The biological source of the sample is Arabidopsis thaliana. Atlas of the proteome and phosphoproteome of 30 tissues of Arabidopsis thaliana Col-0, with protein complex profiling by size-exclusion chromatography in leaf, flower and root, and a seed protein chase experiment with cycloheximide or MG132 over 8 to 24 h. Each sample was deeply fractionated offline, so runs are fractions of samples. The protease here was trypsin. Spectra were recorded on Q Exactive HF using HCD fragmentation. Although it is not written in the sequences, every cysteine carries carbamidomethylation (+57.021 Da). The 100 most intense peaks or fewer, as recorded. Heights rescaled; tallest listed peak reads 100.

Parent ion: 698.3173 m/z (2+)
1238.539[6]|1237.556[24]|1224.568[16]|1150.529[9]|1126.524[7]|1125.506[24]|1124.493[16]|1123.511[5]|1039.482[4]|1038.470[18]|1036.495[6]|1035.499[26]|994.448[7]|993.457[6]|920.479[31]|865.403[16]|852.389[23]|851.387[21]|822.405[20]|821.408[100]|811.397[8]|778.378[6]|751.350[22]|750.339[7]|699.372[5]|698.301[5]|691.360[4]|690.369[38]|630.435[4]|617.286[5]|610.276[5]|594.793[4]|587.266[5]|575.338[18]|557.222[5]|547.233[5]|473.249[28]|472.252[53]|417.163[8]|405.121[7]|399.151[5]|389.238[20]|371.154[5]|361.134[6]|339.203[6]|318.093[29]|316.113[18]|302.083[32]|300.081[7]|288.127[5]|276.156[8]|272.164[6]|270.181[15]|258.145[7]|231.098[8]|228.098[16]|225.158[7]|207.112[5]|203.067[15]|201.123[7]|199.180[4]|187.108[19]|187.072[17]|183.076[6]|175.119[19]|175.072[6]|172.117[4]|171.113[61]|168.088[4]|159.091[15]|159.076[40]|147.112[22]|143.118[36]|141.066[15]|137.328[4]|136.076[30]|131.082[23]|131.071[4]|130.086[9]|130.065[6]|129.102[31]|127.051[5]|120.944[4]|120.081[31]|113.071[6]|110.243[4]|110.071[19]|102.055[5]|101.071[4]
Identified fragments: 821.408 y7, 159.076 b2, 690.369 y6, 920.479 y8, 129.102 y1-H2O, 318.093 int SDD, 1035.499 y9, 1237.556 y11, 131.082 a2, 147.112 y1, 389.238 y3, 822.405 y7 M+1, 575.338 y5, 228.098 b3-H2O, 141.066 b2-H2O, 1150.529 y10, 130.086 y1-NH3, 276.156 y2, 417.163 int SDDV, 405.121 int SSDD, 300.081 int SDD-H2O, 258.145 y2-H2O, 1036.495 y9 M+1, 361.134 b4, 102.055 imm. E, 610.276 y11-H2O++, 557.222 b6-H2O
ID: ASSDDVMDSVLEK
P(correct): 0.99
Mods: none
Theoretical neutral mass: 1394.6235 Da
Precursor mass error: -2.5 ppm
Intensity explained: 41%
Backbone bonds with an ion: 10 of 12
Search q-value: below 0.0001
Precursor neutral mass: 1394.620 Da